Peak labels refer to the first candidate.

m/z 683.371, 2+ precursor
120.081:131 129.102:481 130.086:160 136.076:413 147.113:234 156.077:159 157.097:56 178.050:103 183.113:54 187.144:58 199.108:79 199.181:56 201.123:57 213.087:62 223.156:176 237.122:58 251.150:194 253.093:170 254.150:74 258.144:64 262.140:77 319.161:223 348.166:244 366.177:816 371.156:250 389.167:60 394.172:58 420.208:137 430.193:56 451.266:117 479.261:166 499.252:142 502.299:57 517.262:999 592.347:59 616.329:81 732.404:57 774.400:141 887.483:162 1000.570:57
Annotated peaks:
y1-H2O	129.102
y1-NH3	130.086
y1	147.113
int PT	199.108
a2	201.123
int HL-CO	223.156
int HL	251.150
int N(+0.98)H	253.093
int SAV	258.144
y2	262.140
y3	319.161
b3-H2O	348.166
b3	366.177
int PTGD	371.156
y4	420.208
a4	451.266
b4	479.261
y5-H2O	499.252
y5	517.262
b5	592.347
y6	616.329
b7-H2O	732.404
y8	774.400
y9	887.483
y10	1000.570
Sequence: LN(+0.98)HLLSAVPTGDK
Estimated confidence: almost certain
Modifications: deamidation on N2; Molecular formula: C60H100N16O20; Calculated mass: 1364.7300 Da; Explained intensity: 79%; Bond coverage: 9 of 12; Protein match: Major outer sheath protein (TDE_0405, F7IWF6); Observed mass: 1364.727 Da; Residues whose order the peaks leave open: L1-H3, S6-A7

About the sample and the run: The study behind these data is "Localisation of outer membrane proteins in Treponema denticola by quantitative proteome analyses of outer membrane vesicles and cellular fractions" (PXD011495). The sample material stems from Treponema denticola ATCC 35405. Recorded for this sample: strain: ATCC 35405. Digestion of the proteins employed trypsin. Mass spectrometer: Q Exactive.